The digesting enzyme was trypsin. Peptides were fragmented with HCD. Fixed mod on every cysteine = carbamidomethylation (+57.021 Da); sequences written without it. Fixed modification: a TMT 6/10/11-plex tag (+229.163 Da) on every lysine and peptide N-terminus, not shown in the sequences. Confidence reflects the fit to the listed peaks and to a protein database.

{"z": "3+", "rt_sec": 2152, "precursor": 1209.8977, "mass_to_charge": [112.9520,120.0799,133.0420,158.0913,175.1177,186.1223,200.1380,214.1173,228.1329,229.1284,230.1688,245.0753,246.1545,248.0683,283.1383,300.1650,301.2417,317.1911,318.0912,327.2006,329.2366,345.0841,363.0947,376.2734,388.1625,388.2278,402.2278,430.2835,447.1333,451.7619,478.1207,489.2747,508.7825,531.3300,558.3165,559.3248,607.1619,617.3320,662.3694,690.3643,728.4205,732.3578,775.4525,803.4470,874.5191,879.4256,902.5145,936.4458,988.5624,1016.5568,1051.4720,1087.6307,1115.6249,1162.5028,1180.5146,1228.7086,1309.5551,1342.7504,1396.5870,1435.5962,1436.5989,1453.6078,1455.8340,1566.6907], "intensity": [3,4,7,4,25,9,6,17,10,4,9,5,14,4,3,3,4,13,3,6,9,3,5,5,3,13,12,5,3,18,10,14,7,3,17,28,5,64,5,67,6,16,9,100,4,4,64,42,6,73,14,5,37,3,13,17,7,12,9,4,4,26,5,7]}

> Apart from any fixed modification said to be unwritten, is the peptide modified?
Negative.

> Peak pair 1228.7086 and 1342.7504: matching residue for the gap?
Between the peaks lies a gap of 114.0418, matching asparagine (N), for which the residue mass is 114.0429.

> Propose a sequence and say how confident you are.
VTEMLVNVLNICSDDELGSEEDGFDGATAAAR
Confidence: 99%

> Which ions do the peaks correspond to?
[(120.08, "Imm-F"), (133.04, "Imm-C(cam)"), (158.09, "y1-NH3"), (175.12, "y1"), (186.12, "VN-CO internal"), (200.14, "LN-CO internal"), (214.12, "VN internal"), (228.13, "LN internal"), (229.13, "y2-NH3"), (230.17, "whole tag"), (245.08, "DE internal"), (246.15, "y2"), (248.07, "CS internal"), (300.17, "y3-NH3"), (301.24, "a1"), (317.19, "y3"), (318.09, "SDD internal"), (327.20, "LVN internal"), (329.24, "b1"), (345.08, "CSD-H2O internal"), (363.09, "CSD internal"), (388.16, "NIC internal"), (388.23, "y4"), (430.28, "b2"), (447.13, "SDDE internal"), (478.12, "CSDD internal"), (489.27, "y5"), (531.33, "a3"), (559.32, "b3"), (617.33, "y7"), (662.37, "a4"), (690.36, "b4"), (732.36, "y8"), (775.45, "a5"), (803.45, "b5"), (874.52, "a6"), (879.43, "y9"), (902.51, "b6"), (936.45, "y10"), (988.56, "a7"), (1016.56, "b7"), (1051.47, "y11"), (1087.63, "a8"), (1115.62, "b8"), (1162.50, "y12-H2O"), (1180.51, "y12"), (1228.71, "b9"), (1309.56, "y13"), (1342.75, "b10"), (1396.59, "y14"), (1435.60, "y15-H2O"), (1436.60, "y15-H2O 13C"), (1453.61, "y15"), (1455.83, "b11"), (1566.69, "y16")]